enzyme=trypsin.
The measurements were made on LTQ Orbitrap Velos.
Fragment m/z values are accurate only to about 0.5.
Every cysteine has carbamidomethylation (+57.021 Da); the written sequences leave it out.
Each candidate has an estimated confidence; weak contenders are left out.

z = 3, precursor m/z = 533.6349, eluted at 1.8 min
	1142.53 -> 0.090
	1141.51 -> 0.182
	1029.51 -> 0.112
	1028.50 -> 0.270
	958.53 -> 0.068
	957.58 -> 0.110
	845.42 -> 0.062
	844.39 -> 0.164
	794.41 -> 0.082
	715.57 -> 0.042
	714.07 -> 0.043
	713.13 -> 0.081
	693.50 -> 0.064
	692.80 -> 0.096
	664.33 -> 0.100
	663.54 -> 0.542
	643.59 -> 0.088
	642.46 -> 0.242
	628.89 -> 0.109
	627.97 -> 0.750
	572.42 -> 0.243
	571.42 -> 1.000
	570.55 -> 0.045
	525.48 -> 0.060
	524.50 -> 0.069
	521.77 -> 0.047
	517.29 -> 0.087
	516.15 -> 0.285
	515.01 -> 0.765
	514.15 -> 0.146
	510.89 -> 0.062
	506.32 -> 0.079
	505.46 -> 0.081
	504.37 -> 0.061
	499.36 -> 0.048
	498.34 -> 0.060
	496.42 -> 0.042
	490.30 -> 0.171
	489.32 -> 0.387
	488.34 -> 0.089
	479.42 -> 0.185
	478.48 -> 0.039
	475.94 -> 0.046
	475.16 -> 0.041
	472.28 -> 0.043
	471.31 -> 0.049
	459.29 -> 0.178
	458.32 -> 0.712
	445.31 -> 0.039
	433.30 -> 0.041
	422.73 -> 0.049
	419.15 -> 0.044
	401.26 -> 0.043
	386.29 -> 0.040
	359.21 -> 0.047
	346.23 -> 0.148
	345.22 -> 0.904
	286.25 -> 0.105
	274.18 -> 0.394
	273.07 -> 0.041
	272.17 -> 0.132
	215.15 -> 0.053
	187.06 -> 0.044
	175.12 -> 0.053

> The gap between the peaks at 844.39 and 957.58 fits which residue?
Taking the difference yields 113.19, in agreement with leucine or isoleucine (L/I), residue mass 113.08.

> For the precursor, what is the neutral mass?
Neutral mass: 1597.883 Da; formula: (m/z − 1.00728) × 3.

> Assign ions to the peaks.
mz,ion
175.12,y1+
274.18,y2+
458.32,y4+
571.42,y5+
286.25,y5++
642.46,y6+
514.15,y10++
844.39,b7+
422.73,b7++
957.58,b8+
479.42,b8++
1028.50,b9+
515.01,b9++
1141.51,b10+
663.54,b12++
713.13,b13++
459.29,y4+ iso1
572.42,y5+ iso1
643.59,y6+ iso1
845.42,b7+ iso1
958.53,b8+ iso1
1029.51,b9+ iso1
1142.53,b10+ iso1

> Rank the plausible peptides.
- WRTEGITLALSPVR | very high, 99%

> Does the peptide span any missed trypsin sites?
The peptide has 1, after R2.